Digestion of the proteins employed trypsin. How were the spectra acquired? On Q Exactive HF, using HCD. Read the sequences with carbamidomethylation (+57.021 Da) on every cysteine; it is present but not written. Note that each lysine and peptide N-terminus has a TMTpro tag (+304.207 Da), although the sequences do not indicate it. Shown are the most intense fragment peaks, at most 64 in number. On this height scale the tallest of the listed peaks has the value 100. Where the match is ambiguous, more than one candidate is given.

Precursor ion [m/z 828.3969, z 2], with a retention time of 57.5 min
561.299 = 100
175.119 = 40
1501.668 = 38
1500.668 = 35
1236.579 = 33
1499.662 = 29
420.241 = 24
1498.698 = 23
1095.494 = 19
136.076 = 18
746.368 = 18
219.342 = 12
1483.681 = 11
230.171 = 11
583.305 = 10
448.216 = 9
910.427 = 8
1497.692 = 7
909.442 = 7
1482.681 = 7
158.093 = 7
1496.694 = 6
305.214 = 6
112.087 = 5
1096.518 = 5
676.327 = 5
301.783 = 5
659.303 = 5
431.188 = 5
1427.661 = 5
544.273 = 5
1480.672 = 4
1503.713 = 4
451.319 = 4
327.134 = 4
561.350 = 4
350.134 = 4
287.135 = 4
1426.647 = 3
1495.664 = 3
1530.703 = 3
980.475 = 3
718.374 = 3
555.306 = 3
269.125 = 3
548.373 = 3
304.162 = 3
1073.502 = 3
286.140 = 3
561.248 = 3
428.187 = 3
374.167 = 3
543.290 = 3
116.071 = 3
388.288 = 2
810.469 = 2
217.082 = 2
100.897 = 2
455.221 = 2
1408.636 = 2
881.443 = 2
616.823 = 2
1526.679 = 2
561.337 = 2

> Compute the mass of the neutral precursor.
1654.779 Da [(m/z − 1.00728) × 2].

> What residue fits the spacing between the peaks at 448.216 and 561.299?
Observed 113.083, residue mass 113.084, matched to leucine or isoleucine (L/I).

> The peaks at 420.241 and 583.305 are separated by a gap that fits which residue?
A gap of 163.064 fits tyrosine (Y), residue mass 163.063.

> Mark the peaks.
175.12 y1+ +R, 304.16 y2+ +E, 448.22 y4+ +GS, 561.30 y5+ +L, 676.33 y6+ +D, 910.43 y8+ +YA, 420.24 b1+ +D, 583.31 b2+ +Y, 746.37 b3+ +Y, 980.48 b5+ +YA, 1095.49 b6+ +D, 158.09 y1-NH3+, 287.14 y2-NH3+, 374.17 y3-NH3+, 431.19 y4-NH3+, 543.29 y5-H2O+, 544.27 y5-NH3+, 659.30 y6-NH3+, 555.31 a2+, 718.37 a3+, 217.08 internal SE, 286.14 internal DLG, 327.13 internal YY, 350.13 internal YAD, 112.09 immonium R-NH3, 136.08 immonium Y, 305.21 whole tag

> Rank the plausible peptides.
DYYYADLGSER 99%

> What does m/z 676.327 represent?
m/z 676.327: y6+, the last 6 residues (DLGSER), charge 1+.

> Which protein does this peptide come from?
Glutamate synthase 1 [NADH], chloroplastic (GLT1, Q9LV03), residues 311 to 321; the same sequence is also encoded elsewhere (other genes: 1).

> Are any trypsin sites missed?
None were missed.